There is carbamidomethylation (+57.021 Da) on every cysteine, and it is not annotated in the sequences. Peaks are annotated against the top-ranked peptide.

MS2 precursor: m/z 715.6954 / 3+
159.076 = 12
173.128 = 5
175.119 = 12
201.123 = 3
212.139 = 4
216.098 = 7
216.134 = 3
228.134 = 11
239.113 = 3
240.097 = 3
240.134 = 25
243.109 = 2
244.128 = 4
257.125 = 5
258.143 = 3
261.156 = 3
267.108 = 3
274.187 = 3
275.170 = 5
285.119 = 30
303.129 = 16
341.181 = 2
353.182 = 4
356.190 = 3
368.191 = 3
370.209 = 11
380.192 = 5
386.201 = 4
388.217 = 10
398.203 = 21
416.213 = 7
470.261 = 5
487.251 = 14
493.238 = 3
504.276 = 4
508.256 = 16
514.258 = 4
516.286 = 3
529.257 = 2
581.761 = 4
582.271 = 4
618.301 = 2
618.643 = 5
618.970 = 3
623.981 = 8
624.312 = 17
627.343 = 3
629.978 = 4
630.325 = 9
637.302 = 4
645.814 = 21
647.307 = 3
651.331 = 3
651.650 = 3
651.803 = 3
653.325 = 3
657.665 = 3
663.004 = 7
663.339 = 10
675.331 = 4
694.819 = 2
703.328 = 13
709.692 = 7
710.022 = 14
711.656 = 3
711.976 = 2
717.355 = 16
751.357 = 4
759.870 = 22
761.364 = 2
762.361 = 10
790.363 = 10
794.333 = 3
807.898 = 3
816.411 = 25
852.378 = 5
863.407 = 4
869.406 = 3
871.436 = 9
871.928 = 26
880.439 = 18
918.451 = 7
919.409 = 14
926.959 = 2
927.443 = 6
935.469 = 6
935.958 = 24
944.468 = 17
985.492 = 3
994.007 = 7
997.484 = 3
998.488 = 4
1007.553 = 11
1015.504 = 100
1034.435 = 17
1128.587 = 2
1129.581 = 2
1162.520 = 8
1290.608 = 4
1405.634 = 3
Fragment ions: 175.119: y1 +R; 274.187: y2 +V; 516.286: y4 +NQ; 630.325: y5 +N; 790.363: y6 +C; 919.409: y7 +E; 1034.435: y8 +D; 1162.520: y9 +K; 581.761: y9²⁺; 1290.608: y10 +K; 645.814: y10²⁺; 1405.634: y11 +D; 703.328: y11²⁺; 759.870: y12²⁺ +L; 816.411: y13²⁺ +L; 880.439: y14²⁺ +Q; 944.468: y15²⁺ +Q; 629.978: y15³⁺; 994.007: y16²⁺ +V; 663.004: y16³⁺; 159.076: b2 +GT; 258.143: b3 +V; 386.201: b4 +Q; 514.258: b5 +Q; 627.343: b6 +L; 637.302: y10-NH3²⁺; 694.819: y11-NH3²⁺; 751.357: y12-NH3²⁺; 807.898: y13-NH3²⁺; 871.436: y14-H2O²⁺; 871.928: y14-NH3²⁺; 935.469: y15-H2O²⁺; 935.958: y15-NH3²⁺; 985.492: y16-NH3²⁺; 240.134: b3-H2O; 368.191: b4-H2O; 863.407: b15-H2O²⁺; 927.443: b16-H2O²⁺; 709.692: precursor-H2O³⁺; 710.022: precursor-NH3³⁺; 173.128: internal TV-CO; 201.123: internal TV; 216.134: internal DK-CO; 228.134: internal VQ; 243.109: internal NQ; 244.128: internal DK; 257.125: internal QQ; 356.190: internal VQQ; 370.209: internal QQL; 470.261: internal QLLD; 487.251: internal DKKD; 663.339: y16³⁺ iso1
Call: GTVQQLLDKKDECNNQVR, probability 99%
Modified residues: only the fixed ones; Chemical formula: C87H149N29O32S; Share of listed intensity explained: 55%; Bond coverage: 15 of 17; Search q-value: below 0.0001; Order taken from the database: G1-T2, N15-Q16

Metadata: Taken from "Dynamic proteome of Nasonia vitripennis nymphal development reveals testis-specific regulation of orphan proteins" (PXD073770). Taxon: Nasonia vitripennis. The proteins were cleaved with trypsin. Instrument of acquisition: Q Exactive HF.